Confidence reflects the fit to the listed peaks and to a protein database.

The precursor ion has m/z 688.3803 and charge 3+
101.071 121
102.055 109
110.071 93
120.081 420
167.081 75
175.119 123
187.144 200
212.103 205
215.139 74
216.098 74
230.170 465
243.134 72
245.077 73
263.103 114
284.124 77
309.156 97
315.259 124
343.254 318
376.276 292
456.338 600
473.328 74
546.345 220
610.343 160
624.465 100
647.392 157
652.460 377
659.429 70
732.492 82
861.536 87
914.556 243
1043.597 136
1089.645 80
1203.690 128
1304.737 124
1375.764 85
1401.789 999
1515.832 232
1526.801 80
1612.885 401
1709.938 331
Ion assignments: 376.276 -> y1, 610.343 -> y3, 215.139 -> b2, 546.345 -> y3-64, 659.429 -> y4-64, 187.144 -> a2, 101.071 -> immonium Q, 102.055 -> immonium E, 230.170 -> whole tag
Proposed peptide: TLQGLEIELQSQLSM[Oxidation]K[TMT6plex] [possible, 40%]; else TIQGLEIELQSQLSM[Oxidation]K[TMT6plex] [unlikely, 10%]
Neutral mass: 2062.119 Da

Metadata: Sampled organism(s): Homo sapiens. Sample conditions: material: esophageal biopsy; multiplexed: Barrett's esophagus, paired adjacent normal and non-Barrett's control biopsies. For digestion, trypsin was used. The spectra were recorded on Q Exactive HF-X. Where isotope peaks gave a fragment's charge, it was converted to its singly charged m/z.